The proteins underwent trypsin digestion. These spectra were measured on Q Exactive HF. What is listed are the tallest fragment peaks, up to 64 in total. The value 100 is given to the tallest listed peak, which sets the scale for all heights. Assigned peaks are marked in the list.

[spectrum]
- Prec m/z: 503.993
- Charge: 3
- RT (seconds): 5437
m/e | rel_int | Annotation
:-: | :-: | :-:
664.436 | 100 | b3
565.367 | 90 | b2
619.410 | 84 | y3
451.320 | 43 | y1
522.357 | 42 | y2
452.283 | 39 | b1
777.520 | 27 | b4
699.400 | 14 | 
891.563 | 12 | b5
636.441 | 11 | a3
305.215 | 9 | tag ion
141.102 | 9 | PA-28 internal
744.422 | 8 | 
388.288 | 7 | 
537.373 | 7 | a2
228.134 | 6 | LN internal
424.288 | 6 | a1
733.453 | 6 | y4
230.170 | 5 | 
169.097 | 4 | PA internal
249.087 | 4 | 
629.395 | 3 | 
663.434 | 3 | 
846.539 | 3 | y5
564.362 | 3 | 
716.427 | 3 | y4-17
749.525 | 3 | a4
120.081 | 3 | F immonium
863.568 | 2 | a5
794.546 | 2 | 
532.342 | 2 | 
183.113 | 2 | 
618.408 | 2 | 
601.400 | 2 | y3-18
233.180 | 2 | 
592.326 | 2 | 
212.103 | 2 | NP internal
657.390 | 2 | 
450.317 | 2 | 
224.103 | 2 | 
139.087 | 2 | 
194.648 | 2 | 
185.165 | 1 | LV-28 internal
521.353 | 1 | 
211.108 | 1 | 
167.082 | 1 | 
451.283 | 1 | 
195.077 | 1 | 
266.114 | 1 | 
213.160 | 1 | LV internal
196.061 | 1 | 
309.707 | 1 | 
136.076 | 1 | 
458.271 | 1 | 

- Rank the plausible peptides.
  (+304.21)-FLVLNPAK(+304.21)
Reliability: almost certain